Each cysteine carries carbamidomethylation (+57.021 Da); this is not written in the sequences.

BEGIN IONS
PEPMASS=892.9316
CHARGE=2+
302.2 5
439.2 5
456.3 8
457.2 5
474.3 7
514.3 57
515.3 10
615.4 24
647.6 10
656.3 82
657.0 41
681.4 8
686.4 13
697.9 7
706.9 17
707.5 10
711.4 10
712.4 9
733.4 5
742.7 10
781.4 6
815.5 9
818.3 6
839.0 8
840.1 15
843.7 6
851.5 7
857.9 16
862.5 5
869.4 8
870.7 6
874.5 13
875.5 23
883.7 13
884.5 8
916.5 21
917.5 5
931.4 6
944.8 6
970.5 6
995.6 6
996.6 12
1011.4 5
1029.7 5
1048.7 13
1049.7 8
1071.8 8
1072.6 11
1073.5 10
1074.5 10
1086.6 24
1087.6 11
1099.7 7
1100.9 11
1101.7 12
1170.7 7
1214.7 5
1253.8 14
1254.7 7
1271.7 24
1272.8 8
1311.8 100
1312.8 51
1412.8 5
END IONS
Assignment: WDATPGAGLTEATPGANR
Certainty: 99%
Chemical formula: C76H117N23O27
Error: -0.2 ppm
Intensity explained: 62%
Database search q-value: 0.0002
Source protein: Uncharacterized protein (CHLRE_12g494100v5, A0A2K3D1T9)
Measured neutral mass: 1783.849 Da
Assigned peaks:
y(5) 514.3
y(6) 615.4
y(7) 686.4
y(8) 815.5
y(9) 916.5
y(10) 1029.7
y(11) 1086.6
y(13) 1214.7
y(14) 1311.8
y(14) 2+ 656.3
y(15) 1412.8
y(15) 2+ 706.9
y(16) 2+ 742.7
b(2) 302.2
b(4) 474.3
b(9) 869.4
b(10) 970.5
b(11) 1099.7
b(12) 1170.7
b(13) 1271.7
y(14)-H2O 2+ 647.6
y(15)-H2O 2+ 697.9
y(16)-H2O 2+ 733.4
b(4)-H2O 456.3
b(7)-H2O 681.4
b(9)-H2O 851.5
y(5) 13C 515.3
y(9) 13C 917.5
y(11) 13C 1087.6
b(13) 13C 1272.8
y(14) 13C 1312.8

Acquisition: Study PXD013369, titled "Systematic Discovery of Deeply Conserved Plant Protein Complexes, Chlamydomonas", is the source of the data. Species sampled: Chlamydomonas reinhardtii. The sample: run type: fraction series; strain: UTEX 2337 (cell wall-less); material: whole cells; extract: nuclear extract (CelLytic PN kit); method: size exclusion fractionation (BioSep-SEC-s4000), Orbitrap Fusion; fraction: 27. The digesting enzyme was trypsin. Fragment masses are of low resolution, good to about 0.5 m/z.